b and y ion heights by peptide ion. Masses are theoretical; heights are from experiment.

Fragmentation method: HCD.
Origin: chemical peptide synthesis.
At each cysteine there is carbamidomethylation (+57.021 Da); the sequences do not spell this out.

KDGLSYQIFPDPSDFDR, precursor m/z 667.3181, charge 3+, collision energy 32
175.119 → 130 <y1>
244.129 → 20 <b2>
368.667 → 180 <y6++>
396.698 → 50 <b7++>
414.235 → 30 <b4>
426.180 → 10 <y7++>
437.214 → 110 <y3>
474.707 → 120 <y8++>
501.267 → 60 <b5>
548.241 → 60 <y9++>
552.241 → 30 <y4>
639.273 → 60 <y5>
664.330 → 90 <b6>
736.326 → 999 <y6>
792.389 → 310 <b7>
851.353 → 80 <y7>
905.473 → 300 <b8>
948.406 → 460 <y8>
1052.541 → 70 <b9>
1095.474 → 60 <y9>
1208.558 → 10 <y10>

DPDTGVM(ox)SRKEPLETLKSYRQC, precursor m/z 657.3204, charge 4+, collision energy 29
179.048 → 108 <y1>
213.087 → 391 <b2>
307.107 → 13 <y2>
328.114 → 338 <b3>
357.155 → 13 <y5++>
421.203 → 108 <y6++>
429.162 → 149 <b4>
463.208 → 13 <y3>
477.745 → 40 <y7++>
486.183 → 27 <b5>
528.269 → 122 <y8++>
552.261 → 13 <b10++>
585.251 → 13 <b6>
592.790 → 27 <y9++>
616.782 → 27 <b11++>
626.271 → 95 <y4>
632.332 → 54 <y15+++>
681.343 → 135 <y16+++>
697.858 → 149 <y11++>
713.304 → 405 <y5>
733.373 → 823 <y18+++>
762.380 → 67 <y12++>
767.056 → 770 <y19+++>
805.398 → 999 <y20+++>
836.896 → 27 <b15++>
837.749 → 40 <y21+++>
841.398 → 230 <y6>
893.438 → 13 <b16++>
954.483 → 40 <y7>
1021.512 → 13 <y16++>
1055.530 → 40 <y8>

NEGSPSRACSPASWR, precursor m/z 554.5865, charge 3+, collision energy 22
244.093 → 240 <b2>
301.114 → 30 <b3>
308.664 → 40 <y5++>
352.180 → 10 <y6++>
388.146 → 90 <b4>
545.764 → 20 <y9++>
616.320 → 50 <y5>
637.807 → 509 <y11++>
681.323 → 110 <y12++>
703.352 → 20 <y6>
709.833 → 999 <y13++>
774.355 → 50 <y14++>

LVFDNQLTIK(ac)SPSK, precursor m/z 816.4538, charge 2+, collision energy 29
147.113 → 50 <y1>
213.160 → 519 <b2>
234.145 → 60 <y2>
331.198 → 490 <y3>
360.228 → 50 <b3>
418.230 → 699 <y4>
475.255 → 50 <b4>
579.330 → 30 <y10++>
588.335 → 609 <y5>
589.298 → 80 <b5>
701.419 → 350 <y6>
710.378 → 90 <y12++>
717.357 → 110 <b6>
802.467 → 999 <y7>
830.441 → 50 <b7>
915.551 → 679 <y8>
931.488 → 20 <b8>
1043.609 → 200 <y9>
1157.652 → 230 <y10>
1272.679 → 290 <y11>
1419.748 → 390 <y12>

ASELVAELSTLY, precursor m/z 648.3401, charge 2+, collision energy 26
159.076 → 70 <b2>
182.081 → 999 <y1>
288.119 → 180 <b3>
295.165 → 330 <y2>
396.213 → 60 <y3>
401.203 → 420 <b4>
483.245 → 300 <y4>
500.271 → 390 <b5>
571.309 → 170 <b6>
596.329 → 180 <y5>
700.351 → 310 <b7>
725.372 → 110 <y6>
796.409 → 220 <y7>
813.435 → 579 <b8>
900.467 → 70 <b9>
1001.515 → 40 <b10>
1114.599 → 40 <b11>